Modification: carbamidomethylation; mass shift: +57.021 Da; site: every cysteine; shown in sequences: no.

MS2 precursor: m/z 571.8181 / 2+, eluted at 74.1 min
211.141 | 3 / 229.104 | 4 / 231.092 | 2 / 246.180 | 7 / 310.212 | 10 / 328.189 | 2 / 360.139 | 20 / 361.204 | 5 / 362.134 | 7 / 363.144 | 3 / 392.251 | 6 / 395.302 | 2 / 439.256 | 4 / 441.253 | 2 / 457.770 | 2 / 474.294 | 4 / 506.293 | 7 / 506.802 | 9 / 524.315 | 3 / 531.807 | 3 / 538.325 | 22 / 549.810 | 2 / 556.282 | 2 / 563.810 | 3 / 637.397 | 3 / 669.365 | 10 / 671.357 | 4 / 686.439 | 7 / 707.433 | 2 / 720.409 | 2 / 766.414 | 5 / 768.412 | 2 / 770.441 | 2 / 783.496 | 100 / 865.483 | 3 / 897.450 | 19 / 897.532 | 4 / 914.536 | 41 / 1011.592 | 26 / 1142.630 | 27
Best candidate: MPMPIVLDVK
Est. probability: 0.99
Precursor mass error: -2.0 ppm
Matched intensity: 74%
Bonds covered: 7 of 9
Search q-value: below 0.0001
Observed mass: 1141.622 Da
What each peak is: [(783.496, "y7"), (914.536, "y8"), (1142.630, "precursor"), (1011.592, "y9"), (360.139, "b3"), (897.450, "b8"), (310.212, "internal PIV"), (686.439, "y6"), (246.180, "y2"), (506.293, "y9++"), (392.251, "y7++"), (361.204, "y3"), (229.104, "b2"), (474.294, "y4"), (211.141, "internal PI"), (457.770, "y8++"), (441.253, "internal MPIV")]

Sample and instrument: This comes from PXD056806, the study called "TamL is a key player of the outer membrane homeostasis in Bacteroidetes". The sample derives from Flavobacterium johnsoniae. Conditions of this sample: medium: CYE medium. Digestion of the proteins employed trypsin. Measured on timsTOF Pro.